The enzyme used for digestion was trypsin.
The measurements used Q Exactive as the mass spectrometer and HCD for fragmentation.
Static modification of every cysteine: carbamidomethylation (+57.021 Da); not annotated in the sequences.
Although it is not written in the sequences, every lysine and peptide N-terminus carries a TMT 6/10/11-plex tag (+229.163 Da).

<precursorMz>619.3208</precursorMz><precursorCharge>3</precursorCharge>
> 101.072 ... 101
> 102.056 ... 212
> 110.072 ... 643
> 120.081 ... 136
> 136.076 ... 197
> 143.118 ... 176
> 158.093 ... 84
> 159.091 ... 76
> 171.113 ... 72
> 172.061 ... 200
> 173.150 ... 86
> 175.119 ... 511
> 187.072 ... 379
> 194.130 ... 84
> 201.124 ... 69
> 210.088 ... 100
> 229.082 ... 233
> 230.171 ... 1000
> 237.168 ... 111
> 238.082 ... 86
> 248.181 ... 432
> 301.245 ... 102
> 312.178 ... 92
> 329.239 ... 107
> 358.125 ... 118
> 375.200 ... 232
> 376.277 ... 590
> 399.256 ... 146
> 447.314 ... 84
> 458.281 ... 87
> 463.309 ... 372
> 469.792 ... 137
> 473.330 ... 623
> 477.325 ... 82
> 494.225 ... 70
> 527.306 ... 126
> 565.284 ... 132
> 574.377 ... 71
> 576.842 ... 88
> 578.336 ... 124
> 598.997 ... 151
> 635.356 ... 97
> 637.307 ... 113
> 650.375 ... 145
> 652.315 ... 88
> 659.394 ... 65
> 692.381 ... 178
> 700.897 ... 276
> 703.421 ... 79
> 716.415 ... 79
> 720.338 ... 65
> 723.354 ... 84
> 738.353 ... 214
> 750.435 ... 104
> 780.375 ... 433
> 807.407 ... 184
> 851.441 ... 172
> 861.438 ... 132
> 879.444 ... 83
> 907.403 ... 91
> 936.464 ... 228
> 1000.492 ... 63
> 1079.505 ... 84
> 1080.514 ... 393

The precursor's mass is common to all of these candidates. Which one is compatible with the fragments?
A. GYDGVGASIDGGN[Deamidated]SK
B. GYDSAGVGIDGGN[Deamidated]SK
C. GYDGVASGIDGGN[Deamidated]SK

It's B: GYDSAGVGIDGGN[Deamidated]SK. For the b and y ions, the match counts are 8 for A, 12 for B and 9 for C.

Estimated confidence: near certain
Peaks accounted for:
230.171: whole tag
376.277: y(1)
780.375: b(6)
463.309: y(2)
936.464: b(8)
136.076: imm(Y)
807.407: y(6)
692.381: y(5)
565.284: b(3)
861.438: b(7)-H2O
578.336: y(3)
635.356: y(4)
652.315: b(4)
723.354: b(5)
879.444: b(7)